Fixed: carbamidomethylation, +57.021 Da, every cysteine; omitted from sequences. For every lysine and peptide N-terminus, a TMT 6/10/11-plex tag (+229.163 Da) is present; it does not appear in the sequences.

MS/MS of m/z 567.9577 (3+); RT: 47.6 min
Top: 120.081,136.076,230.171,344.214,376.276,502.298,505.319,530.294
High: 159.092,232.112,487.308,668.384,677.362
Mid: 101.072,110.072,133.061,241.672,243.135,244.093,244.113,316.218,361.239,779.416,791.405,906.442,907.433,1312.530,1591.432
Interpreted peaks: 101.072 imm Q, 120.081 imm F, 136.076 imm Y, 159.092 imm W, 230.171 tag ion, 244.093 internal DQ, 316.218 a1+, 344.214 b1+, 376.276 y1+, 487.308 y2-H2O+, 502.298 a2+, 505.319 y2+, 530.294 b2+, 668.384 y3+, 677.362 b3+, 779.416 y4-NH3+, 791.405 b4+
Best candidate: NWFNDQYEK
Probability: 99%
PTMs: only the fixed ones; Error: -3.0 ppm; Intensity explained: 85%; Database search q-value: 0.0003; Source protein: Apolipoprotein C-I (apoc1, E9QDI1); Precursor neutral mass: 1700.851 Da

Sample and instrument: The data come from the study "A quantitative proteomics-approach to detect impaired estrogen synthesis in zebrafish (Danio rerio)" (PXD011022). The sample analysed here came from Danio rerio. The sample: material: liver; time: 21 days exposure. Protease for the digest: trypsin. The spectra were recorded on Q Exactive.